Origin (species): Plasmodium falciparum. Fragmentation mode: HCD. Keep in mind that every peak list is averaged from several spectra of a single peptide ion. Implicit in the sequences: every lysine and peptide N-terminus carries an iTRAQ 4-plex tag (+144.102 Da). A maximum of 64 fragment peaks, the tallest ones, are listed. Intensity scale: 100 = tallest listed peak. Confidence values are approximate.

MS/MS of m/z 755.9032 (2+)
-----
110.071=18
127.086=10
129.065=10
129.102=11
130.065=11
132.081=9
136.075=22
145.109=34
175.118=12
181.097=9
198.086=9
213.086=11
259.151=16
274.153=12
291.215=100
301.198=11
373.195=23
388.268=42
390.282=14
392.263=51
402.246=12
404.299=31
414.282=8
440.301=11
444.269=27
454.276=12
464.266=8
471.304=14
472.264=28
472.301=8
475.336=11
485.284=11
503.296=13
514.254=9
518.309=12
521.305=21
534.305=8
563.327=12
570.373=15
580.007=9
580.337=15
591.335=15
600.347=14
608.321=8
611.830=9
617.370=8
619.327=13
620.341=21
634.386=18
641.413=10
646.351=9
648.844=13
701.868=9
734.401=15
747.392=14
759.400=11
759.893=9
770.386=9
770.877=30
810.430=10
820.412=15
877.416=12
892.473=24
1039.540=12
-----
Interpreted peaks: 291.215 [y1], 392.263 [y2], 521.305 [y3], 634.386 [y4], 892.473 [y6], 1039.540 [y7], 259.151 [b1], 373.195 [b2], 472.264 [b3], 619.327 [b4], 877.416 [b6], 503.296 [y3-H2O], 444.269 [a3], 591.335 [a4], 747.392 [parent-NH3++], 145.109 [tag ion]
Top candidate: NNVFEEIETK (0.99)
Elemental formula: C61[13C]6H107N15[15N]2O22 | Calculated mass: 1509.7919 Da | Matched intensity: 41% | Bond coverage: 8 of 9